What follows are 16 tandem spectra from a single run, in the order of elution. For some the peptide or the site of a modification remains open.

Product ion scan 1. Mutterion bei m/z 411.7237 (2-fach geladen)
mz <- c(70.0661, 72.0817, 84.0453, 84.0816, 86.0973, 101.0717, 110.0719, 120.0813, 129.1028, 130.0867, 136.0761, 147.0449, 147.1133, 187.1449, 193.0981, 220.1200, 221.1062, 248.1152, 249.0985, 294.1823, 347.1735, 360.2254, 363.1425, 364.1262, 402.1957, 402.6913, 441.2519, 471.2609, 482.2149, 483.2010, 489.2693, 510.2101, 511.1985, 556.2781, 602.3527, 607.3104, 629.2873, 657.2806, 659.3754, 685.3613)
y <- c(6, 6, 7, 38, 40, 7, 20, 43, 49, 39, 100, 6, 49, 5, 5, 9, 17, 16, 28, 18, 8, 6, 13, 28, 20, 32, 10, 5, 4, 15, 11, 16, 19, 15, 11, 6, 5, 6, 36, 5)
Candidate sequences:
* YGIENVK 0.95
Intensity explained: 52% | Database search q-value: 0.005 | Source protein: Glutathione reductase, mitochondrial (GSR, P00390) | Position in protein: 435-441 | Stretches of unproven order: N5-V6
Ions assigned:
- 147.1133: y(1)
- 360.2254: y(3)
- 489.2693: y(4)
- 602.3527: y(5)
- 659.3754: y(6)
- 129.1028: y(1)-H2O
- 130.0867: y(1)-NH3
- 471.2609: y(4)-H2O
- 193.0981: a(2)
- 72.0817: Imm-V
- 84.0453: Imm-E-H2O
- 84.0816: Imm-K-NH3
- 86.0973: Imm-L/I
- 136.0761: Imm-Y

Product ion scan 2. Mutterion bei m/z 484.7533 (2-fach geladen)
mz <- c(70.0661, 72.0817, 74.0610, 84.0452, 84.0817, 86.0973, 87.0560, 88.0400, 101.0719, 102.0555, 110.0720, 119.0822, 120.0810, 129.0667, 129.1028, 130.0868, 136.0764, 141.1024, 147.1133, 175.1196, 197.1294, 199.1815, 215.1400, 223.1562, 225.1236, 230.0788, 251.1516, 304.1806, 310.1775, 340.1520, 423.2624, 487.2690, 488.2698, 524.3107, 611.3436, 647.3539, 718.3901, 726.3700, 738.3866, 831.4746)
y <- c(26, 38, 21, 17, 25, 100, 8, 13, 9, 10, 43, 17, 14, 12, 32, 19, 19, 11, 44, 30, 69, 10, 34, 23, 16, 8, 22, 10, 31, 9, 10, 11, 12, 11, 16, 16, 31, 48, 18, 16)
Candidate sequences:
* EIDSTLYK 0.98
Intensity explained: 51% | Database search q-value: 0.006 | Source protein: Baculoviral IAP repeat-containing protein 2 (BIRC2, Q13490) | Position in protein: 530-537 | Stretches of unproven order: E1-I2
Ions assigned:
- 147.1133: y(1)
- 310.1775: y(2)
- 423.2624: y(3)
- 524.3107: y(4)
- 611.3436: y(5)
- 726.3700: y(6)
- 129.1028: y(1)-H2O
- 130.0868: y(1)-NH3
- 225.1236: b(2)-H2O
- 340.1520: b(3)-H2O
- 102.0555: a(1)
- 215.1400: a(2)
- 74.0610: Imm-T
- 84.0452: Imm-E-H2O
- 84.0817: Imm-K-NH3
- 86.0973: Imm-L/I
- 88.0400: Imm-D
- 136.0764: Imm-Y

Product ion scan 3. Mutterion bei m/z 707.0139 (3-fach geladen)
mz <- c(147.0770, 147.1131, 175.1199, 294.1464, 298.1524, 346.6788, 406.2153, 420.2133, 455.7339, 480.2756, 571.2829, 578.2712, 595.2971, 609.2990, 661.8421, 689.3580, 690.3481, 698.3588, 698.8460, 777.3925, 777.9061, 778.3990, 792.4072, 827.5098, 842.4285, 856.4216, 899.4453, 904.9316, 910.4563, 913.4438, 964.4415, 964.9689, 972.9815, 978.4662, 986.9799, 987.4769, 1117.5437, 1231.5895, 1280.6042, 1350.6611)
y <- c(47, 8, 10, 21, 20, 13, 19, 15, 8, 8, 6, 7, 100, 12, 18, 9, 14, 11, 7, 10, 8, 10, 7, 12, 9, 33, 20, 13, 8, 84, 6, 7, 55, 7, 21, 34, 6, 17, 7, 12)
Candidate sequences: not identified

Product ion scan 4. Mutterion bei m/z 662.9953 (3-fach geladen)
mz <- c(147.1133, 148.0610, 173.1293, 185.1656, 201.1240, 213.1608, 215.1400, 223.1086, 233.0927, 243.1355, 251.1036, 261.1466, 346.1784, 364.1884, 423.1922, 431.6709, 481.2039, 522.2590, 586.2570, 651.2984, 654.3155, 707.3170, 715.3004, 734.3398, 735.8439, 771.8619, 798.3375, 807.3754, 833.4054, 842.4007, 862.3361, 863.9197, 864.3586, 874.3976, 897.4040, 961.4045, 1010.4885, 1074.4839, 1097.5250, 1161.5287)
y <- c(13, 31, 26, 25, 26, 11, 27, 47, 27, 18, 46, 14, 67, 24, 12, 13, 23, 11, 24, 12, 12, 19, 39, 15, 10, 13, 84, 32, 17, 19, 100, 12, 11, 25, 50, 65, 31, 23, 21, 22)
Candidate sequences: unidentified
A peptide near this m/z would explain some peaks: YSLVM[Oxidation]EYM[Oxidation]EK/2 at m/z 662.80, with y(1) 147.1133, b(2) 251.1036, b(3) 364.1884, y(3) 423.1922, y(4) 586.2570, y(5) 715.3004, y(6) 862.3361, y(7) 961.4045, y(8) 1074.4839

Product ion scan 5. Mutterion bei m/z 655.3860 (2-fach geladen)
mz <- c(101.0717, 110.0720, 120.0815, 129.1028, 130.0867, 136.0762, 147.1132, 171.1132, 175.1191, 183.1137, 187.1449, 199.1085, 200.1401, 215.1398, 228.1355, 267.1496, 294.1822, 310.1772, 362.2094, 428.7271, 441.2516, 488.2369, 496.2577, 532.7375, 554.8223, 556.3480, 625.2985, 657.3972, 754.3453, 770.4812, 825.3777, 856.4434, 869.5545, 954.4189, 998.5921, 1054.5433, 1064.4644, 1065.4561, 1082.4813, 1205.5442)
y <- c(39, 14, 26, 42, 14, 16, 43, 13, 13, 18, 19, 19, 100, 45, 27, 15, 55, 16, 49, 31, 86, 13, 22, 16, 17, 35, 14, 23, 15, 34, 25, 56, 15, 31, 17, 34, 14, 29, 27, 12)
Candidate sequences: unassigned
A peptide near this m/z would explain some peaks: NLQEAEEWYK/2 at m/z 655.31, with y(1) 147.1132, b(2) 228.1355, y(2) 310.1772, y(3) 496.2577, y(4) 625.2985, y(5) 754.3453, y(6) 825.3777, y(7) 954.4189, y(8) 1082.4813

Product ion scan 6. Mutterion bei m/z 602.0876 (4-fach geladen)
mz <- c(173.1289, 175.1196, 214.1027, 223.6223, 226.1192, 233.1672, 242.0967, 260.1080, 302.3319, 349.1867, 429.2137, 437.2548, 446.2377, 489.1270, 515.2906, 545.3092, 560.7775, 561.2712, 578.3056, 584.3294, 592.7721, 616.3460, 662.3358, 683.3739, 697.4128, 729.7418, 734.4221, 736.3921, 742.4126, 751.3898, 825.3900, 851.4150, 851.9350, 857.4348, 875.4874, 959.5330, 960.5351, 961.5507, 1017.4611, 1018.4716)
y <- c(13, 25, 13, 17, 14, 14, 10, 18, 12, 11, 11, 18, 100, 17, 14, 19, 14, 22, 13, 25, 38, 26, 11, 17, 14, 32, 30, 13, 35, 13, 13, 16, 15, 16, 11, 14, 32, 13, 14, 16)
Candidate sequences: unknown

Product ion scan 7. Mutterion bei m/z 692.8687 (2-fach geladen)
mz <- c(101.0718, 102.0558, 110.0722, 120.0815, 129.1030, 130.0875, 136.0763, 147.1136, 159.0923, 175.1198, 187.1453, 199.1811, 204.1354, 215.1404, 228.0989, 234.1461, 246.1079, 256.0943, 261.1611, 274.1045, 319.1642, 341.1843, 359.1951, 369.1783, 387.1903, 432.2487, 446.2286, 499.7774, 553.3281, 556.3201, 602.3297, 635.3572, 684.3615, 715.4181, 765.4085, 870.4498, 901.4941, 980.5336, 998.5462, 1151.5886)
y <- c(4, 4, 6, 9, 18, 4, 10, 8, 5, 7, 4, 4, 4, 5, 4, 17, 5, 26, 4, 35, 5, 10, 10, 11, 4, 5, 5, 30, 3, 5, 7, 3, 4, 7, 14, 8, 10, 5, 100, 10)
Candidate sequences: no confident match

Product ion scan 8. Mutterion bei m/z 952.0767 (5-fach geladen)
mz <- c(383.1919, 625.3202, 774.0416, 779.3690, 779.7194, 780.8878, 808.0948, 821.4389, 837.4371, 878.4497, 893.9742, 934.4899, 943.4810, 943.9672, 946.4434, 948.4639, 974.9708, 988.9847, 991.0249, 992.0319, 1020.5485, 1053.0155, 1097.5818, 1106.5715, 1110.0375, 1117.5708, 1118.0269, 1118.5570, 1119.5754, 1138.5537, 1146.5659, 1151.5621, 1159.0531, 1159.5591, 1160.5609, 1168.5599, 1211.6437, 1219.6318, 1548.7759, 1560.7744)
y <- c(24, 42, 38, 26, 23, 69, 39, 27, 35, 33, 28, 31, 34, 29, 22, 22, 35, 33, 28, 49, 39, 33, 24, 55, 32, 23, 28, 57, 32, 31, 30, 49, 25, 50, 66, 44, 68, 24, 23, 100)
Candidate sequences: no reliable match

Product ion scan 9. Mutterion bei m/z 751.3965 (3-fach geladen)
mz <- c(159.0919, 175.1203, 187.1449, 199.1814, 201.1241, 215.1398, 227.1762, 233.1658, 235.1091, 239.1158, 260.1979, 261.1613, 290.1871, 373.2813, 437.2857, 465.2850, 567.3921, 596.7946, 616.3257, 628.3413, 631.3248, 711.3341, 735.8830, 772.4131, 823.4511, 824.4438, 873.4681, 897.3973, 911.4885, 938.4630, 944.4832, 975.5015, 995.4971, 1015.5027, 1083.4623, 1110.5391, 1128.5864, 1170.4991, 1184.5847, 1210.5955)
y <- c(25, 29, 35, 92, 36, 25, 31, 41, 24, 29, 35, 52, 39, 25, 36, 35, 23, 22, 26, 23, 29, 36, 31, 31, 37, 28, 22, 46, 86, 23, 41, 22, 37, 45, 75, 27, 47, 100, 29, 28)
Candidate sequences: none found

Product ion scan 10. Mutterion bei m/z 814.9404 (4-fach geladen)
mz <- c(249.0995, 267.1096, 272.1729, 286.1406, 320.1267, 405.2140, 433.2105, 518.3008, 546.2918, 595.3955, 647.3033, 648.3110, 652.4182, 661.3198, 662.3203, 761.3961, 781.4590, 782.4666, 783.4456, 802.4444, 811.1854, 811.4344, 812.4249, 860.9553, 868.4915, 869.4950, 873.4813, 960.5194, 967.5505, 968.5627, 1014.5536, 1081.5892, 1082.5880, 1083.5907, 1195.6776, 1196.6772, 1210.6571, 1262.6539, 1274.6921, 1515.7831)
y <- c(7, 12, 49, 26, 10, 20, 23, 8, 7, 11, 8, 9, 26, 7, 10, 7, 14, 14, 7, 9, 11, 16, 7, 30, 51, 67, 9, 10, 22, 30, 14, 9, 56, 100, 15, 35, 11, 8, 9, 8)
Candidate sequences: none found
A peptide near this m/z would explain some peaks: IGDFIDVSEGPLIPR/2 at m/z 814.44, with y(2) 272.1729, b(3) 286.1406, b(4) 433.2105, b(5) 546.2918, y(5) 595.3955, y(6) 652.4182, b(6) 661.3198, y(7) 781.4590, y(8) 868.4915, y(9) 967.5505, y(10) 1082.5880

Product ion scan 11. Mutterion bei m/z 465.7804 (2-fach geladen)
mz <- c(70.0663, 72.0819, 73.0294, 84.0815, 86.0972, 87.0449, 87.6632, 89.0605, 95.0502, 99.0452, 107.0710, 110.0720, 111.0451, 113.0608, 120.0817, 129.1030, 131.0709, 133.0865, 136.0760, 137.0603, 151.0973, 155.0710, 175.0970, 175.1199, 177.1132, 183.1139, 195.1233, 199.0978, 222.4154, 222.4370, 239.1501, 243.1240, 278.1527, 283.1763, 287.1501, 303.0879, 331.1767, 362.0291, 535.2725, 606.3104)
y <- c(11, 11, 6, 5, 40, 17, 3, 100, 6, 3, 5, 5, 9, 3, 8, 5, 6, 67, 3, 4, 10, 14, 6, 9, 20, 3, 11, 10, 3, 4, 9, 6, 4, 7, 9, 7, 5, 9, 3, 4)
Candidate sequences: unknown

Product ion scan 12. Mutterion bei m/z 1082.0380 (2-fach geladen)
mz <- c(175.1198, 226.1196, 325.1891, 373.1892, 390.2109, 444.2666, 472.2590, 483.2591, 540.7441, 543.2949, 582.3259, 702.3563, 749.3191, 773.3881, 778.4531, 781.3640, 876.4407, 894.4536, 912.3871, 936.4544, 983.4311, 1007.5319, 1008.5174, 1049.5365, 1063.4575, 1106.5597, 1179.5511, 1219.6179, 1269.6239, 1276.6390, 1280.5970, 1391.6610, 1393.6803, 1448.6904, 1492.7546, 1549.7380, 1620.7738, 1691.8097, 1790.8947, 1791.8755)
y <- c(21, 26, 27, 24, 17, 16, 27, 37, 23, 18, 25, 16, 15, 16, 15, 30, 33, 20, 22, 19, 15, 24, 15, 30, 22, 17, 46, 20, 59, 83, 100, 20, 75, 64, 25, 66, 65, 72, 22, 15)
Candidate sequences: no peptide assigned

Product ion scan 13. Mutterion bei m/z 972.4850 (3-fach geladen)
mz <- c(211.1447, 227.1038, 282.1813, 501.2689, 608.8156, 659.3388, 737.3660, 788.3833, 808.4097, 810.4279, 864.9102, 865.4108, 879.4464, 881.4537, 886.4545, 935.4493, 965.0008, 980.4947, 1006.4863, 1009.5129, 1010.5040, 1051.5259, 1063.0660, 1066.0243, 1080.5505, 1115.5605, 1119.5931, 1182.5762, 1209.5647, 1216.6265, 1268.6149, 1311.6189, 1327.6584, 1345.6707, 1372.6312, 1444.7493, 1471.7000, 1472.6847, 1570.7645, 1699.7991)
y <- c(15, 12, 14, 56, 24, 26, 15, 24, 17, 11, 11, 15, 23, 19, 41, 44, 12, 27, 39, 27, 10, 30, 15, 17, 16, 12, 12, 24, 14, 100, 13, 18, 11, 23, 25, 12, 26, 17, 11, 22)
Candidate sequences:
* WSIVAESKVC[Carbamidomethyl]NAVVTGLSSGQEYQFR 0.35
Ions assigned:
- 1372.6312: y(12)
- 1471.7000: y(13)
- 1570.7645: y(14)
- 1115.5605: y(20)(2+)
- 1345.6707: b(12)
- 1444.7493: b(13)
- 1327.6584: b(12)-H2O

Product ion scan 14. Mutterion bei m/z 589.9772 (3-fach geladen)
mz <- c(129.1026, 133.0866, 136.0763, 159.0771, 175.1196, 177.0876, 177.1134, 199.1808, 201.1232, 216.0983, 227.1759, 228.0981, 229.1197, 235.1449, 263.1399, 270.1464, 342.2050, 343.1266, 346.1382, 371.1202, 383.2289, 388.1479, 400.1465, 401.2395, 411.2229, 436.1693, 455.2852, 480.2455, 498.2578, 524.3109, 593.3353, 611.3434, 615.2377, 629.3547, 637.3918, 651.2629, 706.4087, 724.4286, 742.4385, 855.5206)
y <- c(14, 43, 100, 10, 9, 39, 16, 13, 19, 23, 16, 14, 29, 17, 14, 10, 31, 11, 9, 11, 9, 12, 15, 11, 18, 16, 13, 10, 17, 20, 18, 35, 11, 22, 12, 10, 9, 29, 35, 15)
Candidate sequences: not identified

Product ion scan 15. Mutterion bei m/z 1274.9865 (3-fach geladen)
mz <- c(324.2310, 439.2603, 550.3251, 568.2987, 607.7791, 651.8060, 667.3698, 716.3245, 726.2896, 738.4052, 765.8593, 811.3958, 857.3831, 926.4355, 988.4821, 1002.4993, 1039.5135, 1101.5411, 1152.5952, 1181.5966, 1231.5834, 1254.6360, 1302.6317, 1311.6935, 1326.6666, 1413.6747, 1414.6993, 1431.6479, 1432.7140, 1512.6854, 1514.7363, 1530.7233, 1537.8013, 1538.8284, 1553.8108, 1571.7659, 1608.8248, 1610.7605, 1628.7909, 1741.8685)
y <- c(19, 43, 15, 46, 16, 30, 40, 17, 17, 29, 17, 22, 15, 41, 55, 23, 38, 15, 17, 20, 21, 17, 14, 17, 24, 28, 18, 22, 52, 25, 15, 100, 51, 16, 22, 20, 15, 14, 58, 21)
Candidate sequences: unassigned
A peptide near this m/z would explain some peaks: YTIYNSTGIQIGAYNYMEIGGTSSSLLDSTNTNFK/3 at m/z 1275.28, with y(7) 811.3958, y(10) 1152.5952, b(11) 1254.6360, y(14) 1514.7363, y(17) 1741.8685

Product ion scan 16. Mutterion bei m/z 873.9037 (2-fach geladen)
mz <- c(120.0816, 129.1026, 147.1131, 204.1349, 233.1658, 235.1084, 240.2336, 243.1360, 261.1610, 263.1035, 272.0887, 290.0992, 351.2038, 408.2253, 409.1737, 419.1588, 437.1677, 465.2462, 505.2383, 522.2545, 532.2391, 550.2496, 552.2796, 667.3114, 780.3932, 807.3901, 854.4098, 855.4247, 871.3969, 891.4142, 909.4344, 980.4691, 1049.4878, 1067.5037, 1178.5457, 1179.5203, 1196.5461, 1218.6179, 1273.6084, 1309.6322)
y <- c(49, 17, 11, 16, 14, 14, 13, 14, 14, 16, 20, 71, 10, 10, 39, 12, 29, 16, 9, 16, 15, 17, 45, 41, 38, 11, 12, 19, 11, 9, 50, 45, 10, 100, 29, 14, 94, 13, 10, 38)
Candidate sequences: no confident match
A peptide near this m/z would explain some peaks: SSDFLESAELDSGGFGK/2 at m/z 873.40, with y(1) 147.1131, y(2) 204.1349, b(3) 290.0992, y(3) 351.2038, y(4) 408.2253, b(4) 437.1677, y(5) 465.2462, b(5) 550.2496, y(6) 552.2796, y(8) 780.3932, y(9) 909.4344, y(10) 980.4691, y(11) 1067.5037, y(12) 1196.5461, y(13) 1309.6322

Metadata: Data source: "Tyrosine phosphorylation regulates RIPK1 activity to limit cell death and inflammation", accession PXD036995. Sampled organism(s): Homo sapiens. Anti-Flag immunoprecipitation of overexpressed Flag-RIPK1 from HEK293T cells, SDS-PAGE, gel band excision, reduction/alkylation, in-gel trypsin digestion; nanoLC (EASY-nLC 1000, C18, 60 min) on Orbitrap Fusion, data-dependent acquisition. Digestion enzyme: trypsin. Recorded with HCD fragmentation (instrument: Orbitrap Fusion).